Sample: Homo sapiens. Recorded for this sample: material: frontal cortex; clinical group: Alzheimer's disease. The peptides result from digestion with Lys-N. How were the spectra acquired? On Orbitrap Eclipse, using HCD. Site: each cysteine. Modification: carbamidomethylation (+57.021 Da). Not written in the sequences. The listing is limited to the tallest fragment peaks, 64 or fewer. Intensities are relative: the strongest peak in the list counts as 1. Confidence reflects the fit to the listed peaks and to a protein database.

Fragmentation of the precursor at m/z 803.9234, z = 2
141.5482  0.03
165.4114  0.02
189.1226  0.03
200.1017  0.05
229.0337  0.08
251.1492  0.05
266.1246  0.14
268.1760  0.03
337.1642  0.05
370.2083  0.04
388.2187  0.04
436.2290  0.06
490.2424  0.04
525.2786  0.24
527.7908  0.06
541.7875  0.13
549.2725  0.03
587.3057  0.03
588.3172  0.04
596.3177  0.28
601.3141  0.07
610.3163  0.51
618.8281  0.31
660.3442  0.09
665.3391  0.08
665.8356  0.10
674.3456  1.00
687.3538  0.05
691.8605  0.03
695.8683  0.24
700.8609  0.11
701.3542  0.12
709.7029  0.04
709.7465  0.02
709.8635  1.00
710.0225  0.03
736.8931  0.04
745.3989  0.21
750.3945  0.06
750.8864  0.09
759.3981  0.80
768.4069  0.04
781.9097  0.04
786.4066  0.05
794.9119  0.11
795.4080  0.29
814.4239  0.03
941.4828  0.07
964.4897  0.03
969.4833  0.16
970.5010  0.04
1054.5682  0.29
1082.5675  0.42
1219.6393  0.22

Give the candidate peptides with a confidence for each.
1. KRGSNTTSHLHQAVA | high

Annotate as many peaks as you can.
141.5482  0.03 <n/a>
165.4114  0.02 <n/a>
189.1226  0.03 <y2>
200.1017  0.05 <internal QA>
229.0337  0.08 <n/a>
251.1492  0.05 <internal HL>
266.1246  0.14 <internal HQ>
268.1760  0.03 <b2-NH3>
337.1642  0.05 <n/a>
370.2083  0.04 <y4-H2O>
388.2187  0.04 <y4>
436.2290  0.06 <internal HQAV>
490.2424  0.04 <n/a>
525.2786  0.24 <y5>
527.7908  0.06 <n/a>
541.7875  0.13 <b10²⁺>
549.2725  0.03 <n/a>
587.3057  0.03 <n/a>
588.3172  0.04 <n/a>
596.3177  0.28 <n/a>
601.3141  0.07 <b11-H2O²⁺>
610.3163  0.51 <b11²⁺>
618.8281  0.31 <n/a>
660.3442  0.09 <n/a>
665.3391  0.08 <b12-H2O²⁺>
665.8356  0.10 <b12-NH3²⁺>
674.3456  1.00 <b12²⁺>
687.3538  0.05 <n/a>
691.8605  0.03 <n/a>
695.8683  0.24 <n/a>
700.8609  0.11 <b13-H2O²⁺>
701.3542  0.12 <b13-NH3²⁺>
709.7029  0.04 <n/a>
709.7465  0.02 <n/a>
709.8635  1.00 <b13²⁺>
710.0225  0.03 <n/a>
736.8931  0.04 <n/a>
745.3989  0.21 <b7>
750.3945  0.06 <b14-H2O²⁺>
750.8864  0.09 <b14-NH3²⁺>
759.3981  0.80 <b14²⁺>
768.4069  0.04 <n/a>
781.9097  0.04 <n/a>
786.4066  0.05 <n/a>
794.9119  0.11 <parent-H2O²⁺>
795.4080  0.29 <parent-NH3²⁺>
814.4239  0.03 <n/a>
941.4828  0.07 <a9>
964.4897  0.03 <n/a>
969.4833  0.16 <b9>
970.5010  0.04 <n/a>
1054.5682  0.29 <a10>
1082.5675  0.42 <b10>
1219.6393  0.22 <n/a>